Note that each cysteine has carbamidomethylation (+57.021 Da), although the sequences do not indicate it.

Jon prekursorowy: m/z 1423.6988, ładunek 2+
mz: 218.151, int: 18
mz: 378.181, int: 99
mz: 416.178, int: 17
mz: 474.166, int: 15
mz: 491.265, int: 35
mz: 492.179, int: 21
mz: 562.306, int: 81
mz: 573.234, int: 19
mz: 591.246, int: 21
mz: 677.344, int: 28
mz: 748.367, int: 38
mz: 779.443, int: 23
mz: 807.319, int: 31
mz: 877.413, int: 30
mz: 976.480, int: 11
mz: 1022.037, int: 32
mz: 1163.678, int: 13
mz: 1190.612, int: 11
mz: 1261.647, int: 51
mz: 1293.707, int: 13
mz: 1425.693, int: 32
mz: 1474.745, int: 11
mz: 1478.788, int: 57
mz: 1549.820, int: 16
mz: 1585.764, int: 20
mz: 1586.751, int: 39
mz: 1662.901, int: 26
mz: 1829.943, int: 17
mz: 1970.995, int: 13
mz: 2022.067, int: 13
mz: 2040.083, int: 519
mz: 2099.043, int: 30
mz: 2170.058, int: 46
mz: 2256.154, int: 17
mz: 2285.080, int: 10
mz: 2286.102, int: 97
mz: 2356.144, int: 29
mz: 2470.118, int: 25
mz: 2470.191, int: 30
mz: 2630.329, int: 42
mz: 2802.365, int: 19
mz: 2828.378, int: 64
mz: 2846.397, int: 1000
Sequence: SESGMVTDPITVRPDATLVEADALCAK, probability 99%
Mods: only the fixed ones
Elemental formula: C119H200N32O44S2
Precursor error: -0.3 ppm
Intensity explained: 80%
Taxon: Streptomyces rimosus
Neutral mass: 2845.383 Da
Stretches of unproven order: S1-E2, S3-M5, T7-D8, P9-I10, T11-D15, T17-L18, A26-K27
Peak identities: y2+ 218.151, y3+ 378.181, b5-H2O+ 474.166, y4+ 491.265, b5+ 492.179, y5+ 562.306, b6-H2O+ 573.234, b6+ 591.246, y7+ 748.367, b8+ 807.319, y8+ 877.413, y9+ 976.480, y11+ 1190.612, y12+ 1261.647, b15+ 1585.764, y17+ 1829.943, y19-H2O+ 2022.067, y19+ 2040.083, b20+ 2099.043, b21+ 2170.058, y21+ 2256.154, b22+ 2285.080, b23+ 2356.144, y25+ 2630.329, parent+ 2846.397

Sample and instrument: This one is from Streptomyces rimosus subsp. rimosus. Conditions of this sample: material: cells. Digestion was done with trypsin. Mass spectrometer: Q Exactive HF. Multiply charged fragments may be listed at their singly charged m/z, since the data were charge-deconvoluted.